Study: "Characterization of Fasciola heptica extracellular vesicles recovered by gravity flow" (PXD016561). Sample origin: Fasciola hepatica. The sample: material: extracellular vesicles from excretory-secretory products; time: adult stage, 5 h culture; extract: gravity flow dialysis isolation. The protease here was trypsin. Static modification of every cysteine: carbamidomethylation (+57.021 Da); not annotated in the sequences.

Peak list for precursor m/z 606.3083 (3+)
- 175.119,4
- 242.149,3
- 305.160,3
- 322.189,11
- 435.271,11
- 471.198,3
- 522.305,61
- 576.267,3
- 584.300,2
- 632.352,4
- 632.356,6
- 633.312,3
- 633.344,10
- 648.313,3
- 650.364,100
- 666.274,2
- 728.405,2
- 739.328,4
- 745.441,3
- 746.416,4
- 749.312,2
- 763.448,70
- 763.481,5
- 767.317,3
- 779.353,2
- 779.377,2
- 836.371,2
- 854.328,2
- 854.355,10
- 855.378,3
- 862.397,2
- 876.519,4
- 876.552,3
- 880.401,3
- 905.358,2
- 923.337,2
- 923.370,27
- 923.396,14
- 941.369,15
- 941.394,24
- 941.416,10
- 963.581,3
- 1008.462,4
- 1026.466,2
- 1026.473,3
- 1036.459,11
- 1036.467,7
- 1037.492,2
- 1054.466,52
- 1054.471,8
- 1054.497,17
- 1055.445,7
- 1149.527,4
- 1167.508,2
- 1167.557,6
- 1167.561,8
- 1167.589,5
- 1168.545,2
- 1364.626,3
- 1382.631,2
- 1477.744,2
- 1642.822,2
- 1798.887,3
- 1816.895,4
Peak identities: {"y1": 175.119, "y2": 322.189, "y3": 435.271, "y4": 522.305, "y5": 650.364, "y6": 763.448, "b6": 576.267, "b7": 739.328, "b8": 854.355, "b9": 941.394, "b9++": 471.198, "b10": 1054.471, "b11": 1167.557, "b12++": 648.313, "y2-NH3": 305.160, "y5-H2O": 632.352, "y5-NH3": 633.344, "y6-H2O": 745.441, "y6-NH3": 746.416, "b9-H2O": 923.370, "b10-H2O": 1036.459, "b13-H2O": 1364.626, "a10": 1026.473, "int LQ": 242.149}
Peptide: SSTKGDYDSLLQSLFR, very high
Mods: none; Molecular formula: C79H125N21O28; Theoretical neutral mass: 1815.9003 Da; Explained intensity: 64%; Backbone bonds with an ion: 10 of 15; Protein match: Annexin (D915_002889, A0A4E0RFB1); Protein positions: 135-150; Observed mass: 1815.903 Da